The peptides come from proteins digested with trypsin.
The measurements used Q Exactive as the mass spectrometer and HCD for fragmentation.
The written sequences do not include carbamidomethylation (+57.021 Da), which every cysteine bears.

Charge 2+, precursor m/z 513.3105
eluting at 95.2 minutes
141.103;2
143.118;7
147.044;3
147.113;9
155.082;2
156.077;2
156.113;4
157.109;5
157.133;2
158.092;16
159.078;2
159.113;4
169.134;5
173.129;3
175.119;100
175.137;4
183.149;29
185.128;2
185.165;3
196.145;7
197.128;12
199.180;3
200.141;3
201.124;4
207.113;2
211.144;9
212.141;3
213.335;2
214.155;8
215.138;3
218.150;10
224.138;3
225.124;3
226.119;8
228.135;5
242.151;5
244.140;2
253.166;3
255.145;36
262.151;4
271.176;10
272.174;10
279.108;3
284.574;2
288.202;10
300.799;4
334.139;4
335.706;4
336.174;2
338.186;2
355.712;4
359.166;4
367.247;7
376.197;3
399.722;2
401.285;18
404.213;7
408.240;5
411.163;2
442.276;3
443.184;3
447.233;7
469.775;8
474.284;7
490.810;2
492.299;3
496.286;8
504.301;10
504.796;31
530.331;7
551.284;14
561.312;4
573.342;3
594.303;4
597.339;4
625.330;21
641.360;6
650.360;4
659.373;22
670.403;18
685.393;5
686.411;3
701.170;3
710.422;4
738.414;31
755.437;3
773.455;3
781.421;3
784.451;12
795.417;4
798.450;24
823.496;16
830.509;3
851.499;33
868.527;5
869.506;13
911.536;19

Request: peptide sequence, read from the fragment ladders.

The precursor at m/z 513.3105, charge 2+, has a neutral mass of 1024.606 Da.

In the y series, reading runs from the C-terminus and begins at water plus a proton (19.018):
y1 175.119: +156.101 = R
y2 288.202: +113.083 = L/I
y3 401.285: +113.083 = L/I
y4 530.331: +129.046 = E
y5 659.373: +129.042 = E
Delta mass, final y ion to intact peptide (MH+): 366.24 = a stretch that the mass alone does not identify

b series | from N-terminus | start H+ (1.007):
b2 211.144: +210.137 = maybe L/I + P; order not shown
b3 367.247: +156.103 = R
b4 496.286: +129.039 = E
b5 625.330: +129.044 = E
b6 738.414: +113.084 = L/I
b7 851.499: +113.085 = L/I
The whole peptide (MH+ - H2O) lies 156.10 above the last b ion, matching R

From these steps alone: [gap 210.137]REELLR. I and L are not distinguished.

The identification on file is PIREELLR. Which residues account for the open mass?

210.137 Da is PI, whose residues add up to 210.137.
Whole peptide: calculated 1024.603 Da, measured 1024.606.

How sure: near certain, 99%
Peaks accounted for:
* 157.109 = y1-H2O
* 158.092 = y1-NH3
* 175.119 = y1
* 183.149 = a2
* 211.144 = b2
* 271.176 = y2-NH3
* 288.202 = y2
* 367.247 = b3
* 401.285 = y3
* 408.240 = y6++
* 496.286 = b4
* 504.301 = p-H2O++
* 504.796 = p-NH3++
* 530.331 = y4
* 597.339 = a5
* 625.330 = b5
* 641.360 = y5-H2O
* 659.373 = y5
* 710.422 = a6
* 738.414 = b6
* 798.450 = y6-NH3
* 851.499 = b7
* 911.536 = y7-NH3